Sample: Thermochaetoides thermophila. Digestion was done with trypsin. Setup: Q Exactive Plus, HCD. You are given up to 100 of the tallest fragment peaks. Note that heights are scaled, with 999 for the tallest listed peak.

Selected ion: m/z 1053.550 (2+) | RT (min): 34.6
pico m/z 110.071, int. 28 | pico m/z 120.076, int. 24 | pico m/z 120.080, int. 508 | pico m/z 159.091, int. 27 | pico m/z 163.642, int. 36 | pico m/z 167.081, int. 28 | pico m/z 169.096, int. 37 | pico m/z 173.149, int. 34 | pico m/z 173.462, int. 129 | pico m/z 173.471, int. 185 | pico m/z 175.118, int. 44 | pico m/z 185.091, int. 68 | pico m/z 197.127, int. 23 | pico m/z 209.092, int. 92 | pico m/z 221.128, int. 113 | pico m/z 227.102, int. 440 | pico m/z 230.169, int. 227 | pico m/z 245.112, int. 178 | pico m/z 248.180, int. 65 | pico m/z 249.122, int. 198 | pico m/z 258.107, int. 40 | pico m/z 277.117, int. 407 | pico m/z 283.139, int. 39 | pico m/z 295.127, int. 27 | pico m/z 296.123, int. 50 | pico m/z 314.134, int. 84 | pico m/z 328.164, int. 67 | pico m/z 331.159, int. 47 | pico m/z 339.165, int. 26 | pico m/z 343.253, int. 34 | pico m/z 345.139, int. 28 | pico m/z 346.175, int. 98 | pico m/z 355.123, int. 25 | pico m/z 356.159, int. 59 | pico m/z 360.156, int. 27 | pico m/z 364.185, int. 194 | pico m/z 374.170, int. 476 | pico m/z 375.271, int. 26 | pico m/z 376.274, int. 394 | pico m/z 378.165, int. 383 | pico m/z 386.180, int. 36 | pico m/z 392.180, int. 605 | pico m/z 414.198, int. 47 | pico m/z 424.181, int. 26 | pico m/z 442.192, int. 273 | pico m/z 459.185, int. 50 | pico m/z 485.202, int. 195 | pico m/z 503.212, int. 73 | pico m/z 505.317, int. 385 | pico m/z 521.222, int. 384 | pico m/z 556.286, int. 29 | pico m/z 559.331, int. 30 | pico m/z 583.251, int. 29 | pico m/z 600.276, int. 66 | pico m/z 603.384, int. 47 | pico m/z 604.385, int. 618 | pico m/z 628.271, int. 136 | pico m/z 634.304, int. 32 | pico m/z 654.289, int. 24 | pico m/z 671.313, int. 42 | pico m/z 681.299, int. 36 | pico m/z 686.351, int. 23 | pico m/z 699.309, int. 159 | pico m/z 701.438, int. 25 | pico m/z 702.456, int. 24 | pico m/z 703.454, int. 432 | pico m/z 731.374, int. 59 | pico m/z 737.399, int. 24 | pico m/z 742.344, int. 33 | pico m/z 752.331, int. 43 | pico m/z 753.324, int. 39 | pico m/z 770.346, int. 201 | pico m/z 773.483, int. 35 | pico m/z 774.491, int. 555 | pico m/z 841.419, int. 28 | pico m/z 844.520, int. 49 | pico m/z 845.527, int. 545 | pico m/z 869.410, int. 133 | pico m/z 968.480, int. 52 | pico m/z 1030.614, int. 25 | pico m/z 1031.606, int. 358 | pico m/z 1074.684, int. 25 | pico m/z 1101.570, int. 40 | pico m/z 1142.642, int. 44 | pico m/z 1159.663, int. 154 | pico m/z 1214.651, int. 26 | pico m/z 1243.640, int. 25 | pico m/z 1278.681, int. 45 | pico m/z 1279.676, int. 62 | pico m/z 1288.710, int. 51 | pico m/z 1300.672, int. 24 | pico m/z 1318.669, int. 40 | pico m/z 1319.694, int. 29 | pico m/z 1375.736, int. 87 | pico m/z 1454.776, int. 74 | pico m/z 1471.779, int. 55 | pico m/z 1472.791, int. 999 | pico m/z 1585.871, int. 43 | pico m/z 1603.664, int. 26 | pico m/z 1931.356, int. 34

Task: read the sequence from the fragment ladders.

At charge 2+, a precursor m/z of 1053.550 gives a neutral mass of 2105.085 Da.

y-ion series, C-terminus onward, starting at 19.018 (water plus a proton):
y1 376.274: +357.256 = K(+229.16)
y2 505.317: +129.043 = E
y3 604.385: +99.068 = V
y4 703.454: +99.069 = V
y5 774.491: +71.037 = A
y6 845.527: +71.036 = A
y7 1031.606: +186.079 = W
y8 1159.663: +128.057 = Q
y9 1288.710: +129.047 = E
y10 1375.736: +87.026 = S
y11 1472.791: +97.055 = P
y12 1585.871: +113.080 = L/I
The last y ion falls 520.22 short of MH+, which corresponds to unidentified residues

b series read N-terminus first; origin at a proton (1.007):
b2 245.112: +244.105 = a mass that would fit F + P, or L/I + M, or M(+15.99) + P
b3 392.180: +147.068 = F
b4 521.222: +129.042 = E
b5 634.304: +113.082 = L/I

Putting the steps together: <244.105>FELPSEQWAAVVEK[TMT6plex]. This is not a full sequence. L is written for L/I.

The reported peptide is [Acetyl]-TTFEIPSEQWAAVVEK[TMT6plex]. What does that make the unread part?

[Acetyl]-TT accounts for the 244.105 gap (calc. 244.106).
Total: 2105.088 Da calculated, 2105.085 Da from the precursor.

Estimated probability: 99%
Marked peaks: 120.080 immonium F, 159.091 immonium W, 167.081 internal PS-H2O, 185.091 internal PS, 221.128 internal TF-CO, 227.102 b2-H2O, 230.169 whole tag, 245.112 b2, 249.122 internal TF, 258.107 internal EQ, 277.117 internal FE, 296.123 internal PSE-H2O, 314.134 internal PSE, 345.139 internal SEQ, 360.156 internal TFE-H2O, 364.185 a3, 374.170 b3-H2O, 376.274 y1, 378.165 internal TFE, 386.180 internal QWA, 392.180 b3, 442.192 internal PSEQ, 503.212 b4-H2O, 505.317 y2, 521.222 b4, 604.385 y3, 628.271 internal PSEQW, 634.304 b5, 699.309 internal PSEQWA, 703.454 y4, 774.491 y5, 845.527 y6, 1031.606 y7, 1142.642 y8-NH3, 1159.663 y8, 1288.710 y9, 1375.736 y10, 1454.776 y11-H2O, 1472.791 y11, 1585.871 y12